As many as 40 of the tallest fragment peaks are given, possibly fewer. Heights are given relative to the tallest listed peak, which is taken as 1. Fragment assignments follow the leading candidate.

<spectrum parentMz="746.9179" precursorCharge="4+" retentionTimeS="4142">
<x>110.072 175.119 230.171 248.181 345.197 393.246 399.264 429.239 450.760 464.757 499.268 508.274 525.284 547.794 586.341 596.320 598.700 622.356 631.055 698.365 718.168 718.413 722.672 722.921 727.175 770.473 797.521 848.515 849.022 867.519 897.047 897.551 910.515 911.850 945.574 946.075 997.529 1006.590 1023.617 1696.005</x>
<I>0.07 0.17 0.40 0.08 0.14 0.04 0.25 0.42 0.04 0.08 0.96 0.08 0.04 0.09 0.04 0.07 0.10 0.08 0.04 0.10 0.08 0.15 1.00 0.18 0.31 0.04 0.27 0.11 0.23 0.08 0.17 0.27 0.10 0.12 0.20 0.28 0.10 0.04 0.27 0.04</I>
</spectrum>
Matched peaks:
y1+ +R	175.119
y5+	797.521
y5++	399.264
y7+ +PE	1023.617
y11++	848.515
y12++ +P	897.047
y13++ +P	945.574
b1+ +[+229.1629]-D	345.197
b3+ +QL	586.341
b5++ +RD	429.239
b6++ +A	464.757
y7-NH3+	1006.590
b7-H3PO4+	997.529
b7-H3PO4++	499.268
b8-H3PO4++	547.794
b9-H3PO4++	596.320
int PPAFK[+229.1629]	770.473
intact tag	230.171
y12++ isotope	897.551
y13++ isotope	946.075
Ranked matches: {"[+229.1629]-DQLRDAS[+79.9663]PPPAFK[+229.1629]PEPPK[+229.1629]AR": 0.99}
Modified residues: a TMT 6/10/11-plex tag on the N-terminus, phosphorylation on S7, a TMT 6/10/11-plex tag on K13 and a TMT 6/10/11-plex tag on K18
Calculated mass: 2983.6253 Da
Error: +5.7 ppm
Matched intensity: 59%
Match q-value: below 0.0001
From protein: Tight junction protein 2 (Tjp2, Q9Z0U1)
Location: 962-981
Neutral mass: 2983.642 Da
Order taken from the database: Q2-L3, R4-D5, P10-K13, P14-E15, P16-A19

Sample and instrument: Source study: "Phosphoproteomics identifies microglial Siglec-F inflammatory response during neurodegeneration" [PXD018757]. The material is from Mus musculus. The sample: method: TMT labelled, phosphopeptide enrichment, LC-MS/MS. Protease: trypsin. The fragments were produced by HCD.